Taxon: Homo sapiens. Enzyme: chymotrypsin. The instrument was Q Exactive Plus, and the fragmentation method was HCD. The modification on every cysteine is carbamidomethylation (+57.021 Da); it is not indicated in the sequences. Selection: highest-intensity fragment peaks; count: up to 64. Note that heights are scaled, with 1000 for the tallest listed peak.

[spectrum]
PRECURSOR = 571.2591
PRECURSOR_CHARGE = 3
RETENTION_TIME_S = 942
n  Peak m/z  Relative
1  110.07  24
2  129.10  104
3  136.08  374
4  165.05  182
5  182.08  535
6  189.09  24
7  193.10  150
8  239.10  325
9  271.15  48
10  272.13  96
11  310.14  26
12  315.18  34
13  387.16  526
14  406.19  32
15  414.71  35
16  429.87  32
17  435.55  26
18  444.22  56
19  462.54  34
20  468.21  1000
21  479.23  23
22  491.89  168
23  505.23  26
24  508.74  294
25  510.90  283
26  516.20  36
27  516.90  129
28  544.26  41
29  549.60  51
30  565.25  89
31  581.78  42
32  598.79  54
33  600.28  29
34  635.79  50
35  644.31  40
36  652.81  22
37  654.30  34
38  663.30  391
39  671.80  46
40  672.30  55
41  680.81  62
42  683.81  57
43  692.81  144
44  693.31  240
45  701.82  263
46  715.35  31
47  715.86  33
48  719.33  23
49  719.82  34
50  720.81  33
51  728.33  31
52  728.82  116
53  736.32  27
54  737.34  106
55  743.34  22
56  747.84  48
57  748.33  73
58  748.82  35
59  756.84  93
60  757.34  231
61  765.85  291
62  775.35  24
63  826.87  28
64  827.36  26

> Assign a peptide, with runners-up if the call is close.
RDDERRESATADAGY
Reliability: confident

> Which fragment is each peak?
immonium Y 136.08
y1+ 182.08
y2+ 239.10
b2+ 272.13
y3+ 310.14
b3+ 387.16
b6-NH3++ 406.19
b6++ 414.71
RESA internal 444.22
b7++ 479.23
b4+ 516.20
y11++ 598.79
b10-NH3++ 600.28
b11-NH3++ 635.79
b11++ 644.31
b5-H2O+ 654.30
y12++ 663.30
b12-H2O++ 692.81
b12-NH3++ 693.31
b12++ 701.82
y13++ 720.81
b13-H2O++ 728.33
b13-NH3++ 728.82
b13++ 737.34
b14-H2O++ 756.84
b14-NH3++ 757.34
b14++ 765.85

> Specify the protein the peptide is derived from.
RNA-binding protein 10 (RBM10, P98175), residues 680 to 694.